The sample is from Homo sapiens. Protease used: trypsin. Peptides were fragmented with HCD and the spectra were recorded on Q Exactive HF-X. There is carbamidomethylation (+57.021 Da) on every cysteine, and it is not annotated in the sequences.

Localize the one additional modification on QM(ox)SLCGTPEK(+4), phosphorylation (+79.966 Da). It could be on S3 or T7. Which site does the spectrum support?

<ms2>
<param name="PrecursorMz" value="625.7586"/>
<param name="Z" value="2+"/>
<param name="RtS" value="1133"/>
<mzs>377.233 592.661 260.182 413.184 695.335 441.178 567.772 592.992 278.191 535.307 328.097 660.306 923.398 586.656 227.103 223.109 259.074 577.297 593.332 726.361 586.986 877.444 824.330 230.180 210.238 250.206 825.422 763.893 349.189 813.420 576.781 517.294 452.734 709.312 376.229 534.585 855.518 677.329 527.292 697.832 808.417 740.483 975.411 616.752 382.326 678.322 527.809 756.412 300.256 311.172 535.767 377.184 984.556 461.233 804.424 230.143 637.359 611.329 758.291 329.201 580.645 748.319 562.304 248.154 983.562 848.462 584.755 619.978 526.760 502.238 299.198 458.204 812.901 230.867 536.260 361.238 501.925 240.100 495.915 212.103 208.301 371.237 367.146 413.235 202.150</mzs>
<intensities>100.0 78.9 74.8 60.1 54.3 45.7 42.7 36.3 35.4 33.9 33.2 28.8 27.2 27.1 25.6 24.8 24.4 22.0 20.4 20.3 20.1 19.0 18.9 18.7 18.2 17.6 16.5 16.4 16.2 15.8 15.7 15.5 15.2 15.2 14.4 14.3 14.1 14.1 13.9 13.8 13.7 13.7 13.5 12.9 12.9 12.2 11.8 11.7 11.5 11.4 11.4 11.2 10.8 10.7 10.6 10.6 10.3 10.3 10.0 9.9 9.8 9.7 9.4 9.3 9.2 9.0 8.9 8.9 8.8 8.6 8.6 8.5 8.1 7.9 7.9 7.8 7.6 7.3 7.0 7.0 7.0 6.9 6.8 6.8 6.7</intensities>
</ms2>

Site = S3; peptide = QM(ox)S(ph)LCGTPEK(+4). Evidence: y5 at 535.307, y6 at 695.335 and y7 at 808.417. Fits S3. Does not fit T7.

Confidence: near certain
Ion assignments: 212.103 [b2-CH4SO], 259.074 [b2-NH3], 377.233 [y3], 458.204 [b4-H3PO4], 517.294 [y5-H2O], 535.307 [y5], 616.752 [precursor-H2O^2], 677.329 [y6-H2O], 695.335 [y6], 808.417 [y7], 877.444 [y8-H3PO4], 975.411 [y8]